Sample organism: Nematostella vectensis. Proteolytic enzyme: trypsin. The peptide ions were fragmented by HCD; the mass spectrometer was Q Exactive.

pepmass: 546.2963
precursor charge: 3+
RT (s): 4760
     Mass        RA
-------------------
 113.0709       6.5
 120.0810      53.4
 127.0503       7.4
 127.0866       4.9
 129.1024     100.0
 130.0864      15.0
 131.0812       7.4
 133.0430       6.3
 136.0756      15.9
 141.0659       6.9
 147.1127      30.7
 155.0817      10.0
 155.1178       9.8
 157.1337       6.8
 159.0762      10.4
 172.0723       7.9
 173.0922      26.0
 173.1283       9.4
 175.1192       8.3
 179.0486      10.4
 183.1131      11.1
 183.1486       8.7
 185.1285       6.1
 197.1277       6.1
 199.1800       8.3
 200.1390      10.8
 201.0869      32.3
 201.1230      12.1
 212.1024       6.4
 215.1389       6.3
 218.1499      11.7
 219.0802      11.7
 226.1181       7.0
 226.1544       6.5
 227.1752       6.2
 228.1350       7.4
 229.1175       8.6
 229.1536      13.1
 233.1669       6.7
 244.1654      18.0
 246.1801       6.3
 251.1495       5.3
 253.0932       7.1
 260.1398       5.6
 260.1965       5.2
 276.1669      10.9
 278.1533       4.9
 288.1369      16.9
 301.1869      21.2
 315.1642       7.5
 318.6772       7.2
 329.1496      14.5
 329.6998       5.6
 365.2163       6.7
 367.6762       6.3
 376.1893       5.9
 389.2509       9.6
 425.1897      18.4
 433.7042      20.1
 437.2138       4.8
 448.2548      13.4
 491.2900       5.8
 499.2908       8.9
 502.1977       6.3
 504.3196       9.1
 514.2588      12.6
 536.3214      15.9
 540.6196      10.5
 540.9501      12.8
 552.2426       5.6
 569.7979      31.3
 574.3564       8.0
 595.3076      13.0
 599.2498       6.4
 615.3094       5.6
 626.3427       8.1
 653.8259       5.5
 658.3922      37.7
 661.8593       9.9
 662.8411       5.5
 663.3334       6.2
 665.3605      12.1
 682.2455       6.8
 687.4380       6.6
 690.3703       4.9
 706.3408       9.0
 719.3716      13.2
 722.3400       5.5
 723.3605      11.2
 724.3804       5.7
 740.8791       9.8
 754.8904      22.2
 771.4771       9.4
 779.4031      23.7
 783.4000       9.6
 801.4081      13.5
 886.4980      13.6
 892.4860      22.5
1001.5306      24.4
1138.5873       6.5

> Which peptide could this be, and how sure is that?
KAN[+0.9840]ALHDDLPLFGPK
Reliability: very high, 99%

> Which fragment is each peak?
* 120.0810 = immonium F
* 129.1024 = y(1)-H2O
* 130.0864 = y(1)-NH3
* 147.1127 = y(1)
* 183.1131 = b(2)-NH3
* 200.1390 = b(2)
* 226.1544 = y(2)-H2O
* 244.1654 = y(2)
* 301.1869 = y(3)
* 315.1642 = b(3)
* 318.6772 = b(6)^2+
* 329.6998 = y(6)^2+
* 367.6762 = b(7)-NH3^2+
* 376.1893 = b(7)^2+
* 425.1897 = b(8)-NH3^2+
* 433.7042 = b(8)^2+
* 437.2138 = int. N[+0.9840]ALH
* 448.2548 = y(4)
* 499.2908 = b(5)
* 540.6196 = precursor-NH3^3+
* 540.9501 = precursor-NH3^3+ 13C
* 569.7979 = y(10)^2+
* 626.3427 = y(11)^2+
* 658.3922 = y(6)
* 661.8593 = y(12)^2+
* 719.3716 = y(13)^2+
* 754.8904 = y(14)^2+
* 771.4771 = y(7)
* 886.4980 = y(8)
* 1001.5306 = y(9)
* 1138.5873 = y(10)

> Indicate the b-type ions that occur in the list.
b2, b3, b5, b6, b7 and b8.

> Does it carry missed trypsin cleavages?
1, after K1.